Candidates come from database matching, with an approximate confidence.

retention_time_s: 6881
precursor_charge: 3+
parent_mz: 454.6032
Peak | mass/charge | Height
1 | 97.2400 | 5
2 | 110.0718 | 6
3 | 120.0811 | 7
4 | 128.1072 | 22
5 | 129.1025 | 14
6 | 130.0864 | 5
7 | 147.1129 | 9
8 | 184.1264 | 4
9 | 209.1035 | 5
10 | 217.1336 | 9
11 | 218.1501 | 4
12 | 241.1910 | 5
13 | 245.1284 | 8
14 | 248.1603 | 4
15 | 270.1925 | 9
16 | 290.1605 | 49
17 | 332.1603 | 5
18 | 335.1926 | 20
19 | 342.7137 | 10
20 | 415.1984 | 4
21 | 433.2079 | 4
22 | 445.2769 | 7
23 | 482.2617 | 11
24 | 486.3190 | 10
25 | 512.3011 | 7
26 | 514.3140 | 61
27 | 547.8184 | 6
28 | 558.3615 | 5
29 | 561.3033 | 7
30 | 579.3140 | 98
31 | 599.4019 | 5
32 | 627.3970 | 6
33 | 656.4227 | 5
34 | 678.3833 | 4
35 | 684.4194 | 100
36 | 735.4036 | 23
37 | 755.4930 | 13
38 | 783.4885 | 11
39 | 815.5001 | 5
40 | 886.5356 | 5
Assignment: RLPFLGVPFSTK
How sure: 0.99
Mods: none
Explained intensity: 85%
Bonds covered: 10 of 11
From protein: LD38433p (Dmel\CG5112, Q9VBQ5)
Protein positions: 119-130
Observed mass: 1360.788 Da
Residues whose order the peaks leave open: R1-L2
Identified fragments: y1 = 147.1129, y2 = 248.1603, y3 = 335.1926, y4 = 482.2617, y5 = 579.3140, y5 2+ = 290.1605, y6 = 678.3833, y7 = 735.4036, b2 = 270.1925, b3 2+ = 184.1264, b4 = 514.3140, b5 = 627.3970, b6 = 684.4194, b6 2+ = 342.7137, b7 = 783.4885, y1-H2O = 129.1025, y1-NH3 = 130.0864, y5-H2O = 561.3033, a4 = 486.3190, a5 = 599.4019, a6 = 656.4227, a7 = 755.4930, int PF-CO = 217.1336, int PF = 245.1284, int PFS = 332.1603, int PFST = 433.2079, immonium F = 120.0811

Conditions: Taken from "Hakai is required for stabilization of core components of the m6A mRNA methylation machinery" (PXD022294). The biological source of the sample is Drosophila melanogaster. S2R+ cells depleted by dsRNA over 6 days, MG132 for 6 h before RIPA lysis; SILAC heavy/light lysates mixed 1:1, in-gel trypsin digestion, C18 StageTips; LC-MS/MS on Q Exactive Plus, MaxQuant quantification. The sample: strain: S2R+; material: cells; silac mix: Hakai knockdown (heavy) vs lacZ control knockdown (light), forward. The sample was digested using trypsin. For these measurements the instrument was Q Exactive Plus and fragmentation was done by HCD.